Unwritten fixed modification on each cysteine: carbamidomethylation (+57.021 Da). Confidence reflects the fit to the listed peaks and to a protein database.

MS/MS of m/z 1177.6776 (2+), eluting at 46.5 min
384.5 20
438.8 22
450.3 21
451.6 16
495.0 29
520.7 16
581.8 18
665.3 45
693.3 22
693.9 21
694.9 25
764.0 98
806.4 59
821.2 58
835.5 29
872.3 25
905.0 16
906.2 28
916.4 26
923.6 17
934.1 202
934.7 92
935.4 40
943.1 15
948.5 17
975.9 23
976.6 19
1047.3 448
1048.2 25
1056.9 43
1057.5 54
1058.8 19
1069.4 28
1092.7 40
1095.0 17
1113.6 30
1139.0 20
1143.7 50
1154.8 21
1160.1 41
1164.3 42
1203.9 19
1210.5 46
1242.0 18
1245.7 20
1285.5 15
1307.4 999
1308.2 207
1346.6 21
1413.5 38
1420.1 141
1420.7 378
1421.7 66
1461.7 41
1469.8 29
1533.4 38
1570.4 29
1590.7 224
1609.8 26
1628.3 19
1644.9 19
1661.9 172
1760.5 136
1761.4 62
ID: VAAPVGVVAGIIPTTNPTSTTIFK
How sure: almost certain, 99%
Chemical formula: C108H180N26O32 | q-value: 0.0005 | Protein match: Aldehyde-alcohol dehydrogenase (C8U37_1337, A0A2T5I843) | Position in protein: 112-135 | Taxon: Trichococcus patagoniensis | Neutral mass: 2353.341 Da
Peak labels: 495.0 b6 | 665.3 a8 | 693.3 b8 | 764.0 b9 | 821.2 b10 | 916.4 b11-H2O | 934.7 b11 | 1047.3 b12 | 1048.2 b12 M+1 | 1056.9 y21++ | 1092.7 y22++ | 1210.5 y11 | 1245.7 b14 | 1307.4 y12 | 1346.6 b15 | 1420.7 y13 | 1421.7 y13 M+1 | 1590.7 y15 | 1661.9 y16 | 1760.5 y17 | 1761.4 y17 M+1

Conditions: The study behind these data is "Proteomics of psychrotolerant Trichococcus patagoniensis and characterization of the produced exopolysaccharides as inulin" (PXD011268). The sample derives from Trichococcus patagoniensis. The sample: strain: DSM 18806T; material: cells; treatment: growth at 30 °C; extract: French press lysate, in-gel tryptic digest; fraction: gel slice a. The peptides result from digestion with trypsin. Peptides were fragmented with CID and the spectra were recorded on LTQ Orbitrap. The fragment scans are low resolution (about ±0.5 m/z).